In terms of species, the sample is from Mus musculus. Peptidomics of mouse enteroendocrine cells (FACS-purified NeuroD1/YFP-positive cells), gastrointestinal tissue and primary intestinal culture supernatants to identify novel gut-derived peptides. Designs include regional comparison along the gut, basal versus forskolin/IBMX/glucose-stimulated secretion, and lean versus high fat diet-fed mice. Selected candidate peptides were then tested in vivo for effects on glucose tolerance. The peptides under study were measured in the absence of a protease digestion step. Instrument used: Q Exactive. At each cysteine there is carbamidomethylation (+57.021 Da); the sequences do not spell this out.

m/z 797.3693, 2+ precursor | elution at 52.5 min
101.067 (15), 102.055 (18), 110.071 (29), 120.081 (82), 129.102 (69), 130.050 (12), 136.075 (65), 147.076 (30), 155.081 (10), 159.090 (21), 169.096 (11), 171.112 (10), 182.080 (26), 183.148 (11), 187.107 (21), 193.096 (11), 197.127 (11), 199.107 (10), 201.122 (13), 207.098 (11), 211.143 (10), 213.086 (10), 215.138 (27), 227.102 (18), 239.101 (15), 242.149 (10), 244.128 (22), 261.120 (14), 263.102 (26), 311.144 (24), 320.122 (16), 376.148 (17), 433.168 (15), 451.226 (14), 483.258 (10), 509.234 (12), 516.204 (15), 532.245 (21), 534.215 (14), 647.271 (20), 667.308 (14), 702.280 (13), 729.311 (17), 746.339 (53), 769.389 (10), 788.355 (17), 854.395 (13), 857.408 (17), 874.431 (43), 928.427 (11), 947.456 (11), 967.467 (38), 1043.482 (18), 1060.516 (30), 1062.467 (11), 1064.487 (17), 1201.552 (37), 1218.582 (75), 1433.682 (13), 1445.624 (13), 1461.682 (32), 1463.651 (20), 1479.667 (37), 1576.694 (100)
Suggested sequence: [+42.0106]-AFDGTWKVDRNEN, probability 0.99
Chemical formula: C69H100N20O24 | Theoretical neutral mass: 1592.7219 Da | Precursor error: +1.3 ppm | Matched intensity: 46% | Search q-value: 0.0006 | Organism: Mus musculus
Annotated peaks:
532.245 → y4+
647.271 → y5+
746.339 → y6+
874.431 → y7+
1060.516 → y8+
667.308 → y11++
261.120 → b2+
376.148 → b3+
433.168 → b4+
534.215 → b5+
947.456 → b8+
1218.582 → b10+
1461.682 → b12+
729.311 → y6-NH3+
857.408 → y7-NH3+
1043.482 → y8-NH3+
1463.651 → y12-NH3+
516.204 → b5-H2O+
702.280 → b6-H2O+
1201.552 → b10-NH3+
788.355 → p-H2O++
263.102 → internal FD
320.122 → internal FDG
102.055 → immonium E
120.081 → immonium F
159.090 → immonium W